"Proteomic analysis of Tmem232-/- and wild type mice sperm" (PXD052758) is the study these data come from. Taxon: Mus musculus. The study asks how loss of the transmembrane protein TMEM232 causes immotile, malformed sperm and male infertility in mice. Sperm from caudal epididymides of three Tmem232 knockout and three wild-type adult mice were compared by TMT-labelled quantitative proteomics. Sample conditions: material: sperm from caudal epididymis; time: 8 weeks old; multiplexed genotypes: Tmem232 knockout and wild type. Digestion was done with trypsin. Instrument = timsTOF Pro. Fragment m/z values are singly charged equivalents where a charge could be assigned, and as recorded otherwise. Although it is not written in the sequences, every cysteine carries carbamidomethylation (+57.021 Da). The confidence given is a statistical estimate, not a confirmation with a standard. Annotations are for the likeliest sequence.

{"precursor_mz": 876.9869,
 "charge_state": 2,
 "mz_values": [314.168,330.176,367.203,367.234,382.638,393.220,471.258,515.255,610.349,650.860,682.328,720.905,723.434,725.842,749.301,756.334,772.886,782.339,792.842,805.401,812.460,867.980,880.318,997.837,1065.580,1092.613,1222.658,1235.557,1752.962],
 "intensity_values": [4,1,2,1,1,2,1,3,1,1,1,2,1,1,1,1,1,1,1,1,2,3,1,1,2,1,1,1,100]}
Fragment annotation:
b3	314.168
y4	515.255
y14 2+	812.460
p-H2O 2+	867.980
b10-NH3	1065.580
y10-NH3	1222.658
p	1752.962
Call: EALVTILNDLRPQDR (0.60); else other (0.40)